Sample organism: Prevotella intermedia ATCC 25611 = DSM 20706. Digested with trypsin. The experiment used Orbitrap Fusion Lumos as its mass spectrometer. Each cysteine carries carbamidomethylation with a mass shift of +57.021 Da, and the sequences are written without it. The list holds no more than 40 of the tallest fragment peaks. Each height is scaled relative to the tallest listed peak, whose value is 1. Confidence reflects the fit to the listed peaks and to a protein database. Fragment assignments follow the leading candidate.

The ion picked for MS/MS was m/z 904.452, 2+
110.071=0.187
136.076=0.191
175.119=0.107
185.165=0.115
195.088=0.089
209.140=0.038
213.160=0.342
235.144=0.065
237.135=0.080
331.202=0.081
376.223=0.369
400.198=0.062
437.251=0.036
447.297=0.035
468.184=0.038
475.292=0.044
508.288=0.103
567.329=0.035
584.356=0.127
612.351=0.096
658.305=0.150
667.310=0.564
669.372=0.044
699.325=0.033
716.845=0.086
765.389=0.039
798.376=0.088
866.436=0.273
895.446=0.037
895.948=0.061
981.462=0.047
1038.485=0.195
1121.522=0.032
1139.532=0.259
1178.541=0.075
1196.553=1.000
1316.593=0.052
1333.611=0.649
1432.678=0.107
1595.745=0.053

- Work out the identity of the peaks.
  175.119 → y1 +R
437.251 → y3 +YV
508.288 → y4 +A
765.389 → y6 +QE
866.436 → y7 +T
981.462 → y8 +D
1038.485 → y9 +G
1139.532 → y10 +T
1196.553 → y11 +G
1333.611 → y12 +H
667.310 → y12(2+)
1432.678 → y13 +V
716.845 → y13(2+)
1595.745 → y14 +Y
798.376 → y14(2+)
213.160 → b2 +VL
376.223 → b3 +Y
475.292 → b4 +V
612.351 → b5 +H
669.372 → b6 +G
1121.522 → y10-H2O
1178.541 → y11-H2O
1316.593 → y12-NH3
658.305 → y12-H2O(2+)
185.165 → a2
447.297 → a4
584.356 → a5
895.446 → p-H2O(2+)
195.088 → HG internal
209.140 → VH-CO internal
237.135 → VH internal
400.198 → YVH internal
110.071 → H immonium
136.076 → Y immonium
895.948 → p-H2O(2+) iso1

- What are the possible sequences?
  VLYVHGTGDTQEAYVR, 99%

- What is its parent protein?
  Uncharacterized protein (PIOMA14_II_0622, A0A0S3UNT0), residues 195 to 210; the same sequence is also encoded elsewhere (other genes: 9).

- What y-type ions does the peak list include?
  y1, y3, y4, y6, y7, y8, y9, y10, y11, y12, y13 and y14.

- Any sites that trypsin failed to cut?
  Count: 0.